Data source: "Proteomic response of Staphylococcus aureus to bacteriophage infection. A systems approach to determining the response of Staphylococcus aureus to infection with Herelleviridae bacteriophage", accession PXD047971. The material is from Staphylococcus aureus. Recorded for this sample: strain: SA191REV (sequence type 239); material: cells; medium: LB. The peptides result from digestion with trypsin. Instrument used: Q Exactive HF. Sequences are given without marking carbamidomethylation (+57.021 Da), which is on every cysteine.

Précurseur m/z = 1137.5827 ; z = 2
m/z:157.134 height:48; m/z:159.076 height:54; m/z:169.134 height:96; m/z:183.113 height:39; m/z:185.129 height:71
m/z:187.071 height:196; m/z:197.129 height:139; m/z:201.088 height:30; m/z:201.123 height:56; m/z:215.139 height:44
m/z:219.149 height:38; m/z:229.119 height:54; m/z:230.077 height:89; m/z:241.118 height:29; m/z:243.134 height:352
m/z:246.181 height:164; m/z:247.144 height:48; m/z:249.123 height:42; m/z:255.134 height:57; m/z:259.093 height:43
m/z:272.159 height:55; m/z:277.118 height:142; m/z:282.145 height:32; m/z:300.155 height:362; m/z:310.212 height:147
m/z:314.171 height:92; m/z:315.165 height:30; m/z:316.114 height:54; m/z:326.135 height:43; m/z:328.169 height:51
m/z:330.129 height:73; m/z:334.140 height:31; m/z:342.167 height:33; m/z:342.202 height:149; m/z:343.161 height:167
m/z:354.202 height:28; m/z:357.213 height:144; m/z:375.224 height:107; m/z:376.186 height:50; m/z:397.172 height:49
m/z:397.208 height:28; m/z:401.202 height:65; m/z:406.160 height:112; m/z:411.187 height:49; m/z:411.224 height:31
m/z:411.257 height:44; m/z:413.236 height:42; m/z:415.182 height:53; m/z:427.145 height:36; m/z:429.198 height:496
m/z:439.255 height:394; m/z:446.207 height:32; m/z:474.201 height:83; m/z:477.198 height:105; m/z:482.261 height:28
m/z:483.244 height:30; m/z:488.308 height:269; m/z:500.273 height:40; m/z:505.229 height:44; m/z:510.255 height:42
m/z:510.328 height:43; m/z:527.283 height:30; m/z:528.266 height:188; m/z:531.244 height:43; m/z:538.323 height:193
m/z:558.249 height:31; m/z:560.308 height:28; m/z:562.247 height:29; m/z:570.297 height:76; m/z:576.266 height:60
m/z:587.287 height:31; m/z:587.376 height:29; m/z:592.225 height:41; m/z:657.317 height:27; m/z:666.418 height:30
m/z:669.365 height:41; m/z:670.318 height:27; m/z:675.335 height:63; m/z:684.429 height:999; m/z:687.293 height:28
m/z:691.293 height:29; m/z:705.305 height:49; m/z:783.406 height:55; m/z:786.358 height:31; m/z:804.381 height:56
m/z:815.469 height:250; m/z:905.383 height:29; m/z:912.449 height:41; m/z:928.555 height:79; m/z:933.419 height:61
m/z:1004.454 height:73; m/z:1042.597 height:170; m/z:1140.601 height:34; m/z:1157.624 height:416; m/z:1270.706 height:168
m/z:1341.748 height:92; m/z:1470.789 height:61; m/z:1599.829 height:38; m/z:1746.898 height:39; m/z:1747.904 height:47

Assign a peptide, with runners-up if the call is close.
DALEVFEEAIN[+0.9840]NIMPVLEVK [98%]

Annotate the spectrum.
157.134 is int. AL-CO, 159.076 is a2, 169.134 is int. PV-CO, 185.129 is int. AL, 187.071 is b2, 197.129 is int. PV, 201.088 is int. EA, 201.123 is int. EV-CO, 215.139 is int. LE-CO, 219.149 is int. VF-CO, 229.119 is int. EV, 230.077 is int. N[+0.9840]N, 243.134 is int. LE, 246.181 is y2, 247.144 is int. VF, 249.123 is int. FE-CO, 259.093 is int. EE, 272.159 is a3, 277.118 is int. FE, 282.145 is b3-H2O, 300.155 is b3, 310.212 is int. PVL, 314.171 is int. ALE, 328.169 is int. MPV, 330.129 is int. EEA, 342.202 is int. LEV, 343.161 is int. IN[+0.9840]N, 357.213 is y3-H2O, 375.224 is y3, 376.186 is int. EVF, 401.202 is a4, 406.160 is int. FEE, 411.187 is b4-H2O, 413.236 is int. ALEV, 429.198 is b4, 439.255 is int. PVLE, 474.201 is int. N[+0.9840]NIM, 477.198 is int. FEEA, 488.308 is y4, 500.273 is a5, 505.229 is int. EVFE, 510.255 is b5-H2O, 528.266 is b5, 538.323 is int. PVLEV, 587.376 is y5, 666.418 is y6-H2O, 675.335 is b6, 684.429 is y6, 804.381 is b7, 815.469 is y7, 928.555 is y8, 933.419 is b8, 1004.454 is b9, 1042.597 is y9, 1140.601 is y10-NH3, 1157.624 is y10, 1270.706 is y11, 1341.748 is y12, 1470.789 is y13, 1599.829 is y14, 1746.898 is y15, 1747.904 is y15 iso1

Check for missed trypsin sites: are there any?
No site was missed.

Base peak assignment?
At m/z 684.429 the ion is y6, which denotes the last 6 residues (PVLEVK), charge 1+.

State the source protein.
Small ribosomal subunit protein uS7 (rpsG, P66615), residues 57 to 76.

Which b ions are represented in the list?
b2, b3, b4, b5, b6, b7, b8 and b9.